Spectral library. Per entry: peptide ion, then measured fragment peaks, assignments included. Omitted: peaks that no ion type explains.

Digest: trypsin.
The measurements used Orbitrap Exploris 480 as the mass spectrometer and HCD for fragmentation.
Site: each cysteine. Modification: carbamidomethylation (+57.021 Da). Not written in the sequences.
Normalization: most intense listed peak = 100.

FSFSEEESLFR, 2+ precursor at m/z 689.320
(120.081,100) F immonium | (173.130,3) internal SL-CO |
(175.119,9) y(1) | (201.124,5) internal SL |
(207.113,30) a(2) | (217.101,4) b(2)-H2O |
(235.107,16) b(2) | (305.161,2) y(2)-NH3 |
(322.189,3) y(2) | (364.163,4) b(3)-H2O |
(522.307,9) y(4) | (651.345,9) y(5) |
(762.377,3) y(6)-H2O | (780.387,17) y(6) |
(891.432,3) y(7)-H2O | (909.435,16) y(7) |
(978.450,4) y(8)-H2O | (996.462,39) y(8) |
(1125.534,2) y(9)-H2O | (1143.532,16) y(9) |
(1230.568,11) y(10)
Confidence: 99%

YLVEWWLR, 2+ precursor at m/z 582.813
(136.076,100) Y immonium | (159.092,8) W immonium |
(175.119,13) y(1) | (201.124,4) internal VE-CO |
(229.119,6) internal VE | (249.160,55) a(2) |
(277.154,29) b(2) | (288.204,4) y(2) |
(342.202,3) internal LVE | (415.199,3) internal VEW |
(474.284,8) y(3) | (660.362,22) y(4) |
(789.402,30) y(5) | (888.474,55) y(6) |
(1001.551,10) y(7)
Confidence: 99%

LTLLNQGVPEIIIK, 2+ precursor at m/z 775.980
(129.102,16) y(1)-H2O | (130.086,8) y(1)-NH3 |
(147.113,20) y(1) | (187.144,19) a(2) |
(197.128,33) b(2)-H2O | (199.180,16) internal LL-CO |
(215.139,34) b(2) | (227.102,12) internal PE |
(227.175,11) internal LL | (228.134,10) internal LN |
(243.108,12) internal NQ | (260.197,16) y(2) |
(300.130,7) internal NQG | (310.212,76) b(3)-H2O |
(328.224,16) b(3) | (340.187,27) internal PEI |
(341.218,4) internal LLN | (356.193,4) internal LNQ |
(373.281,18) y(3) | (399.198,7) internal NQGV |
(413.312,5) a(4) | (441.307,6) b(4) |
(442.267,4) internal TLLN | (453.271,27) internal PEII |
(486.364,13) y(4) | (566.357,10) internal PEIII |
(666.382,5) b(6)-NH3 | (712.460,100) y(6) |
(811.535,9) y(7) | (868.550,42) y(8) |
(979.581,14) y(9)-NH3 | (996.610,12) y(9) |
(1093.619,6) y(10)-NH3 | (1110.651,37) y(10) |
(1206.710,4) y(11)-NH3 | (1223.739,12) y(11)
Confidence: 99%

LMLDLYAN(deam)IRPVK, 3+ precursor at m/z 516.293
(129.102,15) y(1)-H2O | (130.086,11) y(1)-NH3 |
(136.076,50) Y immonium | (147.113,14) y(1) |
(169.134,100) internal PV-CO | (197.129,5) internal PV |
(201.123,38) internal LD-CO | (207.113,6) internal YA-CO |
(217.137,88) a(2) | (229.118,32) internal LD |
(235.109,6) internal YA | (245.131,26) b(2) |
(249.160,12) internal LY-CO | (277.155,7) internal LY |
(306.713,6) y(5)^2 | (342.202,15) internal LDL |
(360.157,13) internal MLD | (392.184,7) internal DLY |
(463.220,3) internal DLYA | (481.278,9) y(8)^2 |
(499.336,5) y(4) | (537.819,6) y(9)^2 |
(612.419,55) y(5) | (651.880,5) y(11)^2 |
(727.447,34) y(6) | (798.484,45) y(7) |
(961.549,31) y(8) | (1074.627,7) y(9) |
(1189.662,10) y(10)
Confidence: 99%